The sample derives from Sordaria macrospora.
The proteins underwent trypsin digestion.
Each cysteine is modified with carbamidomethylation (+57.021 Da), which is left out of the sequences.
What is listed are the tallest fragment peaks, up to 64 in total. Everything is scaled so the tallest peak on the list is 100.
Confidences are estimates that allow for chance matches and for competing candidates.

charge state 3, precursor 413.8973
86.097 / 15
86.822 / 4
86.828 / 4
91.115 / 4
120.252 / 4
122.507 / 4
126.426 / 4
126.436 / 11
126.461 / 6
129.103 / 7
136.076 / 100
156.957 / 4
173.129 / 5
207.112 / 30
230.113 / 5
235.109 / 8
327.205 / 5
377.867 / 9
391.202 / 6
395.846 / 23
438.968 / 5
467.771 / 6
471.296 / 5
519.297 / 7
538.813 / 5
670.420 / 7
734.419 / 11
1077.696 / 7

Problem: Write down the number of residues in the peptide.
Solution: 11 residues in total.

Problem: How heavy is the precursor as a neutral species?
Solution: From (m/z − 1.00728) × 3 we get 1238.670 Da.

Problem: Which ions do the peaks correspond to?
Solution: 391.202 [y3+], 519.297 [y4+], 734.419 [y6+], 467.771 [y8++], 538.813 [y10++], 235.109 [b2+], 129.103 [y1-H2O+], 327.205 [y3-CH4SO+], 207.112 [a2+], 230.113 [int AAS], 86.097 [L/I immonium], 136.076 [Y immonium]

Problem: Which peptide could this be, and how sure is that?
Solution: {"YAASISKKPM(ox)K": "very strong"}

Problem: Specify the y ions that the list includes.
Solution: y3, y4, y6, y8 and y10.

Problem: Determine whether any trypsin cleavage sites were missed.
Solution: Yes, 1; the enzyme did not cut after K7.

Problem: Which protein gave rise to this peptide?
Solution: 5-methyltetrahydropteroyltriglutamate--homocysteine S-methyltransferase (SMACR_05345, A0A8S8ZWH3), residues 549 to 559.

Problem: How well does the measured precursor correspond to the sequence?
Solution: Expected m/z 413.8970; deviation +0.6 ppm.